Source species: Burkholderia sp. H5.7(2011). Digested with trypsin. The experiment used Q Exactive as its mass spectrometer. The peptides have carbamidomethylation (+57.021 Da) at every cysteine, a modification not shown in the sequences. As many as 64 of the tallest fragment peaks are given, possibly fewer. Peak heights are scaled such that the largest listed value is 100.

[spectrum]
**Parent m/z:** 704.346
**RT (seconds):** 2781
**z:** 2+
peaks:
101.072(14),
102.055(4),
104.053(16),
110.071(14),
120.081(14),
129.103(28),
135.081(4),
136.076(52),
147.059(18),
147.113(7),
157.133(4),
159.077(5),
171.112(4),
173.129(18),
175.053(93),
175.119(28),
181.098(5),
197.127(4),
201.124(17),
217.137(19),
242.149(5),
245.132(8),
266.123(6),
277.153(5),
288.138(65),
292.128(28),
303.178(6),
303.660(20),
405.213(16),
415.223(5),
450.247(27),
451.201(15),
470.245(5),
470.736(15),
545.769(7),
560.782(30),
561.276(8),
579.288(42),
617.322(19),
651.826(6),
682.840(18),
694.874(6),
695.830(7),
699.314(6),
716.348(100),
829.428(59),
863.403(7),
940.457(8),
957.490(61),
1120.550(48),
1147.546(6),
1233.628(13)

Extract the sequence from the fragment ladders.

The 2+ precursor at m/z 704.346 corresponds to a neutral mass of 1406.677 Da.

y fragments, read from the C-terminus, starting with one water and one proton (19.018):
y1 175.119: +156.101 = R
y2 303.178: +128.059 = Q
y3 450.247: +147.069 = F
y4 579.288: +129.041 = E
y5 716.348: +137.060 = H
y6 829.428: +113.080 = L/I
y7 957.490: +128.062 = Q
y8 1120.550: +163.060 = Y
y9 1233.628: +113.078 = L/I
Gap between the last y ion and the whole peptide (MH+): 174.06 = perhaps S + S

b ladder, starting at 1.007 for a proton, read from the N-terminus:
b(n) 175.053: +174.046 = perhaps S + S
b(n) 288.138: +113.085 = L/I
b(n) 451.201: +163.063 = Y

Partial sequence: <gap 174.046>LYQLHEFQR. Mass does not tell L from I, so L stands for either.

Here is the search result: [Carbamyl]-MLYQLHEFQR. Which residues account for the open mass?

- [Carbamyl]-M: calculated 174.046, observed 174.046
Peptide mass: 1406.677 Da (calculated).

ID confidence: 90%
What each peak is: [(175.12, "y1"), (303.18, "y2"), (450.25, "y3"), (579.29, "y4"), (716.35, "y5"), (829.43, "y6"), (415.22, "y6^2+"), (957.49, "y7"), (1120.55, "y8"), (560.78, "y8^2+"), (1233.63, "y9"), (617.32, "y9^2+"), (175.05, "b1"), (288.14, "b2"), (451.20, "b3"), (561.28, "y4-H2O"), (699.31, "y5-NH3"), (940.46, "y7-NH3"), (470.25, "y7-H2O^2+"), (470.74, "y7-NH3^2+"), (147.06, "a1"), (695.83, "p-NH3^2+"), (242.15, "internal-QL"), (277.15, "internal-LY"), (292.13, "internal-YQ"), (405.21, "internal-LYQ"), (101.07, "imm. Q"), (102.06, "imm. E"), (104.05, "imm. M"), (110.07, "imm. H"), (120.08, "imm. F"), (136.08, "imm. Y")]